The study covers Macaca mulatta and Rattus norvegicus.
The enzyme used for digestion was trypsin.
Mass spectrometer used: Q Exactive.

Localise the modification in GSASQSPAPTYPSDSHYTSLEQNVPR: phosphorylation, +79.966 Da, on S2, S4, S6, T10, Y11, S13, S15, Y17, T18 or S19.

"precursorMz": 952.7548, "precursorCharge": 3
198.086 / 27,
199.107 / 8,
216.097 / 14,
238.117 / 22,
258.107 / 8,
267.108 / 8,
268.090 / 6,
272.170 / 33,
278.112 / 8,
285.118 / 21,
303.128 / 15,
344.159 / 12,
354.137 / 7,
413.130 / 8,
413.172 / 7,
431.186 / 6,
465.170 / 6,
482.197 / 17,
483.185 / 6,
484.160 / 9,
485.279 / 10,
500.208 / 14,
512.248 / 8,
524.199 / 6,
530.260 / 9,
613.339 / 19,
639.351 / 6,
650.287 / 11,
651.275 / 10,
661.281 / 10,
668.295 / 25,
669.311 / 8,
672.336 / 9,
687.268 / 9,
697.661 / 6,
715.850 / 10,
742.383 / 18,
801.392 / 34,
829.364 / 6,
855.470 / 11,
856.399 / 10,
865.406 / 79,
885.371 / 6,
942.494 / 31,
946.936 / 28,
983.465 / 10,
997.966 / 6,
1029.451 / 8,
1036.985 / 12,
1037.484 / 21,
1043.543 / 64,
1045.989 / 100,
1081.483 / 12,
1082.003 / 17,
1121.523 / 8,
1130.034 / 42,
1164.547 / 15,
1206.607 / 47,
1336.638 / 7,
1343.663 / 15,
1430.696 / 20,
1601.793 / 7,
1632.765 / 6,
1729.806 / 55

The location is S6: GSASQS[+79.9663]PAPTYPSDSHYTSLEQNVPR. The modification must be on S6, not on S4, to fit b4 at 303.128 and b5 at 431.186. Ion evidence (b3 at 216.097, b4 at 303.128 and b5 at 431.186) fits S6, not S2. Agreement with y18^2 at 1045.989 and y20^2 at 1130.034 is found for S6 but not for T10.

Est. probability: 99%
Annotation: 198.086 -> b3-H2O; 199.107 -> int. PT; 216.097 -> b3; 258.107 -> int. EQ; 272.170 -> y2; 285.118 -> b4-H2O; 303.128 -> b4; 413.172 -> b5-H2O; 431.186 -> b5; 485.279 -> y4; 500.208 -> b6-H3PO4; 530.260 -> int. PAPTY; 613.339 -> y5; 661.281 -> int. PTYPSD; 668.295 -> b8-H3PO4; 672.336 -> y11^2; 687.268 -> int. PSDSHY; 715.850 -> y12^2; 742.383 -> y6; 855.470 -> y7; 856.399 -> y15-H2O^2; 865.406 -> y15^2; 942.494 -> y8; 946.936 -> y16^2; 1029.451 -> b11-H3PO4; 1036.985 -> y18-H2O^2; 1037.484 -> y18-NH3^2; 1043.543 -> y9; 1045.989 -> y18^2; 1121.523 -> y20-NH3^2; 1130.034 -> y20^2; 1164.547 -> y21-H3PO4^2; 1206.607 -> y10; 1343.663 -> y11; 1430.696 -> y12; 1632.765 -> y14; 1729.806 -> y15